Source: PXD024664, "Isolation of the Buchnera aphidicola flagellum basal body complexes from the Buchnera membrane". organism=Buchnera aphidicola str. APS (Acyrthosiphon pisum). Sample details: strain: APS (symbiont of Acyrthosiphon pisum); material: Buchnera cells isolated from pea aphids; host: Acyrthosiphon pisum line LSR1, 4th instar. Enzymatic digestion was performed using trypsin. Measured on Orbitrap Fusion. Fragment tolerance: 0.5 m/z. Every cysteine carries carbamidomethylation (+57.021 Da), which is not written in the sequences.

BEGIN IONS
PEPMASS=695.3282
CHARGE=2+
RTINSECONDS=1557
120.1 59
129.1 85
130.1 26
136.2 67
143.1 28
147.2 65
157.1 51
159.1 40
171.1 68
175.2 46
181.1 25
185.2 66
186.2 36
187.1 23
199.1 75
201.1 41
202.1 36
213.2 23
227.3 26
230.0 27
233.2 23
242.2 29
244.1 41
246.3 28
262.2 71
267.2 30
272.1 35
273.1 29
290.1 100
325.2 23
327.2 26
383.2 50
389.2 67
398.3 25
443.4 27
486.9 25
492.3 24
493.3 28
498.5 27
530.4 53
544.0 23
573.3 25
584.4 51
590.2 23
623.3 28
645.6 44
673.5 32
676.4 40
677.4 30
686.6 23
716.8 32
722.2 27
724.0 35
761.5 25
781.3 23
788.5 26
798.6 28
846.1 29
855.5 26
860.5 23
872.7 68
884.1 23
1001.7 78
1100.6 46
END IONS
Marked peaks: 147.2 -> y1 +K, 246.3 -> y2 +V, 383.2 -> y3 +H, 530.4 -> y4 +F, 645.6 -> y5 +D, 872.7 -> y7 +NI, 1001.7 -> y8 +E, 1100.6 -> y9 +V, 290.1 -> b2 +CE, 389.2 -> b3 +V, 860.5 -> b7, 129.1 -> y1-H2O, 855.5 -> y7-NH3, 272.1 -> b2-H2O, 262.2 -> a2, 686.6 -> prec-H2O²⁺, 120.1 -> immonium F
Possible identities:
1) CEVENIDFHVK, 99%
Monoisotopic mass: 1388.6395 Da
Precursor error: +1.7 ppm
Protein match: Dihydrolipoyllysine-residue acetyltransferase component of pyruvate dehydrogenase complex (aceF, P57302)
Location: 68-78
Measured neutral mass: 1388.642 Da
Residues whose order the peaks leave open: C1-E2, N5-I6